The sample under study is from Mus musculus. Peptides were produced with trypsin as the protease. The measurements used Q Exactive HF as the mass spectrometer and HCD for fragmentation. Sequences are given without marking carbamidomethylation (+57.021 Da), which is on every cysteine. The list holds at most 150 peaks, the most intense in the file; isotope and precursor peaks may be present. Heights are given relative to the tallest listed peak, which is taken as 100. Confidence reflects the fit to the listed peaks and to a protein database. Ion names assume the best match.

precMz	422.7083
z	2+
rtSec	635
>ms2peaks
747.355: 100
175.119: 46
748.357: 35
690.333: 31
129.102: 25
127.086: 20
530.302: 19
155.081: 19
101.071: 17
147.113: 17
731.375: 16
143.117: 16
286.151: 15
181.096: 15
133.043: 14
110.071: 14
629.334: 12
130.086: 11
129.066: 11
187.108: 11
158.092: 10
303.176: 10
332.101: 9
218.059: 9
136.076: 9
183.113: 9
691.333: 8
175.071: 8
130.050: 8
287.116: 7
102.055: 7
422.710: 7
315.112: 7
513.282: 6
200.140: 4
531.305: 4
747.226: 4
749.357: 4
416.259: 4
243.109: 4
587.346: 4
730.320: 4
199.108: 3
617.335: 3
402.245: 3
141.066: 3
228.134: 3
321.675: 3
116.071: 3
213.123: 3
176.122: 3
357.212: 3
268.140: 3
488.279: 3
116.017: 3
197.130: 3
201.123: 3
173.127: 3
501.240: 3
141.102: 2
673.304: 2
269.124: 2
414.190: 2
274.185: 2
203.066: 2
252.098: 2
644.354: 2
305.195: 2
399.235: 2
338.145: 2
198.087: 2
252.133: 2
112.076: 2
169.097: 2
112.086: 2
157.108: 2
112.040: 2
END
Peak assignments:
imm. Q 101.07
imm. R-NH3 112.09
a2 127.09
imm. C(cam) 133.04
b2 155.08
y1-H2O 157.11
y1-NH3 158.09
y1 175.12
y1 M+1 176.12
internal NI-CO 200.14
internal GC 218.06
internal NI 228.13
y2-NH3 286.15
a3 287.12
y2 303.18
b3 315.11
internal GCN 332.10
y3-NH3 399.24
prec-NH3++ 414.19
y3 416.26
prec++ 422.71
y4-NH3 513.28
y4 530.30
y4 M+1 531.31
y5-NH3 673.30
y5 690.33
y5 M+1 691.33
y6 747.36
y6 M+1 748.36
y6 M+2 749.36
Ranked matches: {"PGCNIQR": "confident"}
Chemical formula: C33H57N13O11S
Calculated mass: 843.4021 Da
Precursor mass error: -0.1 ppm
Bond coverage: 6 of 6
Protein: NACHT, LRR and PYD domains-containing protein 3 (Nlrp3, Q8R4B8)
Location: 765-771
Species: Mus musculus
Cleavage: one end was not made by the enzyme
Order not shown by the fragments: none